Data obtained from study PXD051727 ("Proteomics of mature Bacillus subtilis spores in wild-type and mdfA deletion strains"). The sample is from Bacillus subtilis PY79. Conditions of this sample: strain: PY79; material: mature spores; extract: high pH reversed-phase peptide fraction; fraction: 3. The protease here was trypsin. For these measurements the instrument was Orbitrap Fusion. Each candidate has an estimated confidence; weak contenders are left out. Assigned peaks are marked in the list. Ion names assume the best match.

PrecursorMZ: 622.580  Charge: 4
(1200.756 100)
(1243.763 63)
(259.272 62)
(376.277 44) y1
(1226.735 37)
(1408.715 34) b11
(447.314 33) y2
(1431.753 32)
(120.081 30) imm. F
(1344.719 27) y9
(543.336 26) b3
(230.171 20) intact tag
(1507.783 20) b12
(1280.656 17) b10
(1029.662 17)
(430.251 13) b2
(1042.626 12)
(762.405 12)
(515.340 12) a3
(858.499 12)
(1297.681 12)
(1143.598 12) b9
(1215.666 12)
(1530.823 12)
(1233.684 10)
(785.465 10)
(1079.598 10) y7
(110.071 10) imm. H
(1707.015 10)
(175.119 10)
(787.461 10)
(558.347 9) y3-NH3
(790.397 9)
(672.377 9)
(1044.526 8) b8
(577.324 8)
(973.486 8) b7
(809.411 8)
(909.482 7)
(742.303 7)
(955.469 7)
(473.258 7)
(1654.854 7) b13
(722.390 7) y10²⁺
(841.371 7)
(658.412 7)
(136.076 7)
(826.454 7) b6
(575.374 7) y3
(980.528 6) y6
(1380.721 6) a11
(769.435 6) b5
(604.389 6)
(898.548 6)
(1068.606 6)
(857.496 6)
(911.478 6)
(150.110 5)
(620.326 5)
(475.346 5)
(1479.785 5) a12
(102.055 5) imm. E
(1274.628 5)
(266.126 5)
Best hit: [+229.1629]-AELPEGM[+15.9949]AVHQVFEEQAK[+229.1629]
Confidence: 0.99
Alternative assignments: none in contention
Elemental formula: C104[13C]8H177N25[15N]2O34S | Calculated monoisotopic mass: 2486.2881 Da | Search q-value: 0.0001 | Precursor neutral mass: 2486.291 Da | Order not shown by the fragments: A1-E2, P4-E5
Apparently also in the isolation window: [+229.1629]-GEGFTSFVSEGDRVEPGQK[+229.1629], charge 4, m/z 621.82; its peaks: 473.258: b3; 620.326: b4; 658.412: y4; 1042.626: y7